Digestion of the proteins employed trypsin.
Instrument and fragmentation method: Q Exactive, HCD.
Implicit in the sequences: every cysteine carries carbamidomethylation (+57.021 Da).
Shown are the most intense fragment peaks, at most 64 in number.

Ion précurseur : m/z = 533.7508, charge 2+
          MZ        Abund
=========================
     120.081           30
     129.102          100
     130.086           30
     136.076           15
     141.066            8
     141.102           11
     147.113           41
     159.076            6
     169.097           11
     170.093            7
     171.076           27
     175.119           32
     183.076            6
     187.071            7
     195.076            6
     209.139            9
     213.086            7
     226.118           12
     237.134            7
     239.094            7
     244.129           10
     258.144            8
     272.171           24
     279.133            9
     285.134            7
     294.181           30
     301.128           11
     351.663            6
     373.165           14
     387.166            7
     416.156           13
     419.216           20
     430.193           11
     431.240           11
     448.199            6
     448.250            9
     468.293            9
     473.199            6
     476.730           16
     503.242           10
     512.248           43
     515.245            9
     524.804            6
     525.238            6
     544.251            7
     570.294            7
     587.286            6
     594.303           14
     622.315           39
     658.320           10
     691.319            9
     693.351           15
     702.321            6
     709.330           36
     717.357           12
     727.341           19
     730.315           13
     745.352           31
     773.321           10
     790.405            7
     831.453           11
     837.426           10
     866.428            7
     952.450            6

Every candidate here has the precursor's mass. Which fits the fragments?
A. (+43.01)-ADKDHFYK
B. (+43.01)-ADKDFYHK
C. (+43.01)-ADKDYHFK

C. Looking at matched b and y ions, we get 8 for A, 8 for B and 12 for C.

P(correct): 0.90
Annotation: imm. F = 120.081; y1-H2O+ = 129.102; y1-NH3+ = 130.086; imm. Y = 136.076; y1+ = 147.113; y2+ = 294.181; b6++ = 387.166; int DYH = 416.156; y6++ = 419.216; y3+ = 431.240; int YHF = 448.199; b4+ = 473.199; y7++ = 476.730; prec-NH3++ = 525.238; int KDYH = 544.251; y4+ = 594.303; y5-H2O+ = 691.319; y5+ = 709.330; b6+ = 773.321; y6+ = 837.426; y7+ = 952.450